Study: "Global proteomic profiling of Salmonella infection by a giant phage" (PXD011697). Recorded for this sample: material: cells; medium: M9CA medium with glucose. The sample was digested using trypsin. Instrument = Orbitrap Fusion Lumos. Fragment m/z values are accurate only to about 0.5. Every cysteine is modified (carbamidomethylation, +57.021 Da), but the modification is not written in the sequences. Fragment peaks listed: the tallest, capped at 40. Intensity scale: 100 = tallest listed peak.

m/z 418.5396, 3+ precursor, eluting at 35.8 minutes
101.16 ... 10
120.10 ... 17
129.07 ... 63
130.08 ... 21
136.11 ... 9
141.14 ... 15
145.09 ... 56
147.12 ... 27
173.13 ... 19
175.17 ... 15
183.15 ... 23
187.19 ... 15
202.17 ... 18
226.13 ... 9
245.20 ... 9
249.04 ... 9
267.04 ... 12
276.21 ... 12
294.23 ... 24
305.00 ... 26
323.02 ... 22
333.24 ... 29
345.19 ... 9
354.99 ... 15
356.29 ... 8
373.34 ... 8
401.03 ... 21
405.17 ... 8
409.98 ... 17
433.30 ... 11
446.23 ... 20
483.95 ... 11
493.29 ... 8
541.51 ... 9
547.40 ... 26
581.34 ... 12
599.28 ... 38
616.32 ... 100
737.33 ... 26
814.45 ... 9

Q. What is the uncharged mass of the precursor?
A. 1252.597 Da; that is (m/z − 1.00728) times 3.

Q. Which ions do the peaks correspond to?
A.
mz,ion
147.12,y1
294.23,y2
493.29,y4
737.33,y6
433.30,y7++
483.95,y8++
323.02,y8+++
541.51,y9++
173.13,b2
129.07,y1-H2O
276.21,y2-H2O
405.17,y3-NH3
145.09,a2
120.10,imm. F

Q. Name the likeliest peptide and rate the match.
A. TADTKDEAQFK (prob. 99%)

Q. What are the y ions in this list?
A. y1, y2, y4, y6, y7, y8 and y9.

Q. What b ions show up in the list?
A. b2.

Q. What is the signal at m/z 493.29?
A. You are looking at y4 at m/z 493.29, which corresponds to the last 4 residues (AQFK), charge 1+.